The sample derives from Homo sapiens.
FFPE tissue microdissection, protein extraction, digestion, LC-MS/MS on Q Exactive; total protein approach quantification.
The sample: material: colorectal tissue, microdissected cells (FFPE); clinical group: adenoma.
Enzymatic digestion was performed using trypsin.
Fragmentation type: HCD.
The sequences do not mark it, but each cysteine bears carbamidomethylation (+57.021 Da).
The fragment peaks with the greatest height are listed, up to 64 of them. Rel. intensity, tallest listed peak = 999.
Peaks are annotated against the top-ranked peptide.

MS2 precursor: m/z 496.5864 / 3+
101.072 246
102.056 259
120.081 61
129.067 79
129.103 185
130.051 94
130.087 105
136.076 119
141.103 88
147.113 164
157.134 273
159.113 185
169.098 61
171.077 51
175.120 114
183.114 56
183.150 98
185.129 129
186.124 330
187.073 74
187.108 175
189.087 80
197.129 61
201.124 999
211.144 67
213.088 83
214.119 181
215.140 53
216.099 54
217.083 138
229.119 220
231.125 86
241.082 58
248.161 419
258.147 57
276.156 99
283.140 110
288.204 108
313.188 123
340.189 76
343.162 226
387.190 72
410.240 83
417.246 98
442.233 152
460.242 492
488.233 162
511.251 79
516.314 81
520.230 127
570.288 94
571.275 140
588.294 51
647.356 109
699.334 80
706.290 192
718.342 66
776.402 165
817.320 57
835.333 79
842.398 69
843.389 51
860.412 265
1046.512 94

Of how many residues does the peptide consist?
Peptide length = 14 residues.

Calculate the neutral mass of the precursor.
With 1.00728 as the proton mass, (m/z − 1.00728) × 3 = 1486.737 Da.

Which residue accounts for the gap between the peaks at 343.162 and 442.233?
Difference 99.071, in line with valine (V) (residue mass 99.068).

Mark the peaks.
147.113 is y1 +K | 248.161 is y2 +T | 460.242 is y4 +PD | 860.412 is y8 | 1046.512 is y10 +SV | 229.119 is b2 +DI | 343.162 is b3 +N | 442.233 is b4 +V | 129.103 is y1-H2O | 130.087 is y1-NH3 | 570.288 is y5-H2O | 571.275 is y5-NH3 | 699.334 is y6-NH3 | 842.398 is y8-H2O | 843.389 is y8-NH3 | 511.251 is b5-H2O | 201.124 is a2 | 159.113 is int VS-CO | 169.098 is int VS-H2O | 186.124 is int NV-CO | 187.108 is int VS | 189.087 is int DT-CO | 213.088 is int PD | 214.119 is int NV | 216.099 is int SQ | 217.083 is int DT | 101.072 is imm Q

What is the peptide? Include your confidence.
DINVSVGSQQPDTK [99%]
Probable co-eluting peptide: ALQPLEEGEDEEK (3+, m/z 496.24): 185.129 is b2 | 276.156 is y2 | 313.188 is b3 | 410.240 is b4 | 520.230 is y4 | 706.290 is y6 | 835.333 is y7